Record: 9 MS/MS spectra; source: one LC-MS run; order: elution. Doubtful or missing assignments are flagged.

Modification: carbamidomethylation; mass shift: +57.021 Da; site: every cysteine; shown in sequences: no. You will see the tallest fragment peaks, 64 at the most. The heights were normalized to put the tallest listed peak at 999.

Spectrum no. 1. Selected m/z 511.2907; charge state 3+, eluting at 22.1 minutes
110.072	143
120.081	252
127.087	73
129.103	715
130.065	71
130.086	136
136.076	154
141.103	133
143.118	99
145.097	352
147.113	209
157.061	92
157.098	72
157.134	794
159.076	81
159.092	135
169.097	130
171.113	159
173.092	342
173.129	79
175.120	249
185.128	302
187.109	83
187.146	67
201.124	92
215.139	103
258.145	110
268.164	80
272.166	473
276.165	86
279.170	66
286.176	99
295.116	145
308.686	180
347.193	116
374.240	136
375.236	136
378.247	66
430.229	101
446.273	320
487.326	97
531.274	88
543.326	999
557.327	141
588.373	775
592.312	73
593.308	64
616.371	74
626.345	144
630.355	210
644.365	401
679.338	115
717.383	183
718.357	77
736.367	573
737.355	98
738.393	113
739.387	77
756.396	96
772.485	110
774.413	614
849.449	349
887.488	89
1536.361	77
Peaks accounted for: 169.097 = b2-18 | 175.120 = y1 | 187.109 = b2 | 258.145 = internal IGS | 268.164 = internal PAV | 272.166 = y5^2+ | 276.165 = y2 | 375.236 = y3 | 430.229 = b4 | 446.273 = y4 | 531.274 = b5 | 543.326 = y5 | 616.371 = a6 | 626.345 = b6-18 | 630.355 = y6 | 644.365 = b6 | 717.383 = y7 | 756.396 = y8-18 | 774.413 = y8 | 887.488 = y9
Top hit: VSKDTLIGSSPAVTR isolated at M+1 (very strong, 99%)
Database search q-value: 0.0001
Source protein: HPr kinase/phosphorylase (hprK, B0MAR1)
Position in protein: 190-204

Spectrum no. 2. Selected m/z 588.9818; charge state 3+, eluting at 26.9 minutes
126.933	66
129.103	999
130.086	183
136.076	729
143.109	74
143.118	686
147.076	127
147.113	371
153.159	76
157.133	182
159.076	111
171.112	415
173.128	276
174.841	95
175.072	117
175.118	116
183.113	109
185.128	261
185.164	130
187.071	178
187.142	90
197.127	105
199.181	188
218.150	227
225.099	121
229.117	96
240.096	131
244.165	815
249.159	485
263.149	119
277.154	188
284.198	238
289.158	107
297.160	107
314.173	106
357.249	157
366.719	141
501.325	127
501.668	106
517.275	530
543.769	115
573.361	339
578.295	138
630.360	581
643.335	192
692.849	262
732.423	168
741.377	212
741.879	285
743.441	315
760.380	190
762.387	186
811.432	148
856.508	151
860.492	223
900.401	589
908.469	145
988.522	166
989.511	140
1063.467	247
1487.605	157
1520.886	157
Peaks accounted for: 129.103 = y1-18 | 130.086 = y1-17 | 147.113 = y1 | 244.165 = y2 | 357.249 = y3 | 366.719 = y6^2+ | 501.325 = b4 | 630.360 = b5 | 732.423 = y6
Top hit: IKKMEEDGTFEVLPK isolated at M+1 (strong, 90%)
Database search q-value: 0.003
Source protein: Small ribosomal subunit protein uS2 (rpsB, B0MDL9)
Position in protein: 112-126

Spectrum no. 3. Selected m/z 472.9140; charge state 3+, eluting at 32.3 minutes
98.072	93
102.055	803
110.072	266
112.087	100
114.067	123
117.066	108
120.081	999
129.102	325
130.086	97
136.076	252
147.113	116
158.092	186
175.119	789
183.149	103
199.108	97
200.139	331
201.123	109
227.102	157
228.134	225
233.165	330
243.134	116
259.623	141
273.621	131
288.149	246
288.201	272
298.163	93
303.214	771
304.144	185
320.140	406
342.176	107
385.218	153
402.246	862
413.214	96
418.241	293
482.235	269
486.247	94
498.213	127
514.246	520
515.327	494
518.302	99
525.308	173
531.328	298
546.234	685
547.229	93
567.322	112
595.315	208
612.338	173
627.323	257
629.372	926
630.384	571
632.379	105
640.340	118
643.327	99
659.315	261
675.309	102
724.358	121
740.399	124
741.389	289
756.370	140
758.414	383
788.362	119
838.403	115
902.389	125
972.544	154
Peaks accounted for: 102.055 = immonium E | 112.087 = immonium R-17 | 158.092 = y1-17 | 175.119 = y1 | 273.621 = b4^2+ | 288.201 = y2 | 320.140 = b2 | 342.176 = internal NIN | 385.218 = y3-17 | 402.246 = y3 | 515.327 = y4 | 546.234 = b4 | 612.338 = y5-17 | 629.372 = y5 | 659.315 = b5 | 740.399 = y6-18 | 741.389 = y6-17 | 758.414 = y6 | 788.362 = b6
Top hit: RM[Dioxidation]PELENINIR (strong, 85%)
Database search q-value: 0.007
Source protein: Butyryl-CoA:acetate CoA-transferase (ANACAC_01149, B0MC58)
Position in protein: 46-56

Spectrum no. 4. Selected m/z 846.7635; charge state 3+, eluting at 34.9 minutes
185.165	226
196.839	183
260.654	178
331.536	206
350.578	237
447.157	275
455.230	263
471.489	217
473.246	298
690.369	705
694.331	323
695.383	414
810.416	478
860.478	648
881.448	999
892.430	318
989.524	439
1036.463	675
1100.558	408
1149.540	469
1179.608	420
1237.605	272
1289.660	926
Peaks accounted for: 690.369 = y6 | 860.478 = y8 | 989.524 = y9 | 1036.463 = b9 | 1100.558 = y10-17 | 1149.540 = b10 | 1289.660 = y12
Top hit: IKESM[Oxidation]TSENLVTAQEGITLEEAK isolated at M+1 (strong, 90%)
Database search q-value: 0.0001
Source protein: Inosine-5'-monophosphate dehydrogenase (guaB, B0MGB3)
Position in protein: 148-170

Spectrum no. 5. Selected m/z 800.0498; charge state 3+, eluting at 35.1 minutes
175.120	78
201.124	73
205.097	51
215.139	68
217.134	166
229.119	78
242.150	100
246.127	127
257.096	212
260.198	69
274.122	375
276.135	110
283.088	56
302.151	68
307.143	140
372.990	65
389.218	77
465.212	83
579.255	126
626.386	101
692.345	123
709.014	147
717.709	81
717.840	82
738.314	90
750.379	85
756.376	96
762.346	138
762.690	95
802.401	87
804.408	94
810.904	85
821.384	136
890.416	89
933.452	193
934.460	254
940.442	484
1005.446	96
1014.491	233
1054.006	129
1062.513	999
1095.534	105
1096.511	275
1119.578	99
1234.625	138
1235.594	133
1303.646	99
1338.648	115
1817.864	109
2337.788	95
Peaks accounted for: 205.097 = internal FG | 246.127 = a2 | 274.122 = b2 | 276.135 = internal FGA | 302.151 = internal PFG | 307.143 = y2 | 465.212 = y4 | 579.255 = y5 | 692.345 = y6 | 810.904 = y14^2+ | 821.384 = y7 | 934.460 = y8 | 940.442 = y17^2+ | 1054.006 = y19-17^2+ | 1062.513 = y19^2+ | 1119.578 = y10 | 1234.625 = y11
Top hit: ICPFGAMEEKDGKLEINSACK isolated at M+1 (very strong, 99%)
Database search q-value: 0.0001
Source protein: Electron transfer flavoprotein FAD-binding domain protein (etfA, B0MCR0)
Position in protein: 20-40

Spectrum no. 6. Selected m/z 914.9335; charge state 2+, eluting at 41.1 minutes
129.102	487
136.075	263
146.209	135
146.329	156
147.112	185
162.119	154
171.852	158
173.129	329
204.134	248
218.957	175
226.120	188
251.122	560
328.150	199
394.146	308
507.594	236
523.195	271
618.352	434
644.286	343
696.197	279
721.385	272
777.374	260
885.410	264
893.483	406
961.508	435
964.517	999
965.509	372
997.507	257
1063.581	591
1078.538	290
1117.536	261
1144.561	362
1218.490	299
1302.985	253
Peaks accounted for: 129.102 = y1-18 | 147.112 = y1 | 204.134 = y2 | 251.122 = a2 | 394.146 = b3 | 523.195 = b4 | 618.352 = y6 | 893.483 = y8 | 964.517 = y9 | 1063.581 = y10
Top hit: MFDENQVAFQTAELGK isolated at M+1 (strong, 95%)
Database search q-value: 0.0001
Source protein: M18 family aminopeptidase (ANACAC_01157, B0MC66)
Position in protein: 388-403

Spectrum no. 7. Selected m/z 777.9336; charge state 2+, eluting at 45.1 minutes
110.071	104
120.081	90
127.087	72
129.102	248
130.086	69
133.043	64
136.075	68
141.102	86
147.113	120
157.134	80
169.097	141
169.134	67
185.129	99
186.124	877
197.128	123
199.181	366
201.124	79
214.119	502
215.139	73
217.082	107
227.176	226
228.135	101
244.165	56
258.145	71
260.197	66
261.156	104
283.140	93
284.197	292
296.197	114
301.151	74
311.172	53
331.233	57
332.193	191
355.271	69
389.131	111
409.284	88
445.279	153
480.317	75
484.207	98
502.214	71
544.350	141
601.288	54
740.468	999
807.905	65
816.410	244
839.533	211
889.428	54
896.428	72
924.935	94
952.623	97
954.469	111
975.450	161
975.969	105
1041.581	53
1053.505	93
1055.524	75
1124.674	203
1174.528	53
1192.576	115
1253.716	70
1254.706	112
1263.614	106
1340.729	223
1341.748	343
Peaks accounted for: 129.102 = y1-18 | 130.086 = y1-17 | 147.113 = y1 | 157.134 = internal LA-28 | 169.134 = internal VP-28 | 185.129 = internal LA | 186.124 = a2 | 197.128 = internal VP | 214.119 = b2 | 217.082 = internal SE | 261.156 = y3 | 283.140 = b3-18 | 284.197 = internal VLA | 296.197 = internal VPV | 301.151 = b3 | 332.193 = y4 | 389.131 = internal SEGD | 409.284 = internal LVPV | 445.279 = y5 | 480.317 = internal PVVLA | 544.350 = y6 | 740.468 = y8 | 839.533 = y9 | 952.623 = y10 | 1124.674 = y12 | 1253.716 = y13 | 1340.729 = y14
Top hit: NVSEGDLVPVVLAGGK isolated at M+1 (very strong, 99%)
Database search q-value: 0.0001
Source protein: Phenylalanine--tRNA ligase beta subunit (pheT, B0MJ29)
Position in protein: 83-98

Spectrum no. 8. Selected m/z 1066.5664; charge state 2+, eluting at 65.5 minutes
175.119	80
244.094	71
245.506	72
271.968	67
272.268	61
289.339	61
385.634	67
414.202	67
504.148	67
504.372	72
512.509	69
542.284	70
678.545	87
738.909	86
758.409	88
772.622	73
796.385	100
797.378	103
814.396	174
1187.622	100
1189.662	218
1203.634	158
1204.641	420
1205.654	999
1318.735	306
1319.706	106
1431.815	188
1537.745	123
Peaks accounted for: none
Top hit: unidentified

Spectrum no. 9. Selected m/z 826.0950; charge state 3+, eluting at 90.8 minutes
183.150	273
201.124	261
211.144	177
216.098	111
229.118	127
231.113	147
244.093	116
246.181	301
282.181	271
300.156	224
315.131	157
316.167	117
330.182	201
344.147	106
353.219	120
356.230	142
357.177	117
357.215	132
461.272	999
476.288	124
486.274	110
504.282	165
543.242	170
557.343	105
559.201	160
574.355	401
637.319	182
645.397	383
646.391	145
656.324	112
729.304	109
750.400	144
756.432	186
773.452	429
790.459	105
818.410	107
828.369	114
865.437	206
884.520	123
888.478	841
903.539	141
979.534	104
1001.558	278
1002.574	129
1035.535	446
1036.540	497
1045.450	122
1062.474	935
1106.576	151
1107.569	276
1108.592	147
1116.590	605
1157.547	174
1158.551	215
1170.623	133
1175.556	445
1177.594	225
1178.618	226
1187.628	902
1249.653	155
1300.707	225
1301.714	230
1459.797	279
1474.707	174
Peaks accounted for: 201.124 = internal LS | 216.098 = internal SQ | 229.118 = internal DI | 244.093 = internal EN | 246.181 = y2 | 300.156 = internal GIE | 315.131 = internal ENA | 316.167 = b3-18 | 344.147 = internal DLD | 356.230 = y3-18 | 357.177 = internal IEN | 357.215 = y3-17 | 461.272 = y4 | 476.288 = a5 | 486.274 = b5-18 | 504.282 = b5 | 574.355 = y5 | 645.397 = y6 | 756.432 = y7-17 | 773.452 = y7 | 818.410 = b8 | 888.478 = y8 | 1001.558 = y9 | 1045.450 = b10-17 | 1062.474 = b10 | 1116.590 = y10 | 1157.547 = b11-18 | 1158.551 = b11-18 13C | 1175.556 = b11 | 1187.628 = y11 | 1300.707 = y12 | 1301.714 = y12 13C | 1474.707 = b14
Top hit: FSVGIENAEDIIADLDQALSQVK isolated at M+1 (very strong, 99%)
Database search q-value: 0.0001
Source protein: O-acetylhomoserine aminocarboxypropyltransferase/cysteine synthase (ANACAC_00291, B0M9R8)
Position in protein: 405-427

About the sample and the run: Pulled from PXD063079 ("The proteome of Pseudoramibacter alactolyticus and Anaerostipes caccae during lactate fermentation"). Species in the dataset: Anaerostipes caccae and Pseudoramibacter alactolyticus. Recorded for this sample: material: cells; time: mid-exponential phase. Proteins were proteolysed with trypsin. Instrument = Q Exactive; fragmentation = HCD.